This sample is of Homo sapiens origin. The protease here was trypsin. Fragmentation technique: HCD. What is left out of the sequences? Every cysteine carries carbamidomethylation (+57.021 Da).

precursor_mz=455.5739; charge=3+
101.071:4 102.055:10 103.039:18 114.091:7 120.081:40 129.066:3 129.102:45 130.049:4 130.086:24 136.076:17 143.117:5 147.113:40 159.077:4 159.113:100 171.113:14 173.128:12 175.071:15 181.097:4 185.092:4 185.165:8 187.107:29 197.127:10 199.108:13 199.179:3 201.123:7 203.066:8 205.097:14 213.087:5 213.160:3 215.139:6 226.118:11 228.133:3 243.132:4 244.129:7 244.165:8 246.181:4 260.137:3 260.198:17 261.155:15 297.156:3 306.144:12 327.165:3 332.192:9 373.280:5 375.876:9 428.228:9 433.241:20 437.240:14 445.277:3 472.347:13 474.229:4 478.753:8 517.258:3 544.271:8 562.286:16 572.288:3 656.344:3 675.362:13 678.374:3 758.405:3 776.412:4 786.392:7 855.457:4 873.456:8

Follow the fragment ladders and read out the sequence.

From precursor m/z 455.5739 and charge 3+, the neutral mass comes to 1363.700 Da.

In the y series, reading runs from the C-terminus and begins at water plus a proton (19.018):
y1 147.113: +128.095 = K
y2 261.155: +114.042 = N
y3 332.192: +71.037 = A
y4 433.241: +101.049 = T
y5 562.286: +129.045 = E
y6 675.362: +113.076 = L/I
y7 776.412: +101.050 = T
y8 873.456: +97.044 = P
MH+ minus the last y ion: 491.25 = a gap, left open

Combined: (491.25 Da)PTLETANK. These steps give only the mass of each gap. L is written for L/I.

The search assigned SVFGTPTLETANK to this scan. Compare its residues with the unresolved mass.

Gap 491.25 -> SVFGT (491.238)
The peptide's calculated mass is 1363.698 Da.

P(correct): 99%
Peak annotations: [(159.113, "a2"), (129.102, "y1-H2O"), (120.081, "immonium F"), (147.113, "y1"), (187.107, "b2"), (130.086, "y1-NH3"), (433.241, "y4"), (562.286, "y5"), (261.155, "y2"), (171.113, "int(TP-CO)"), (205.097, "int(FG)"), (437.240, "y8^2"), (675.362, "y6"), (199.108, "int(TP)"), (306.144, "int(FGT)"), (197.127, "int(TL-H2O)"), (102.055, "immonium E"), (428.228, "y8-H2O^2"), (332.192, "y3"), (873.456, "y8"), (544.271, "y5-H2O"), (478.753, "y9-H2O^2"), (244.129, "y2-NH3"), (215.139, "int(TL)"), (243.132, "int(LE)"), (181.097, "int(TP-H2O)"), (474.229, "b5-H2O"), (159.077, "int(GT)"), (776.412, "y7"), (855.457, "y8-H2O"), (758.405, "y7-H2O")]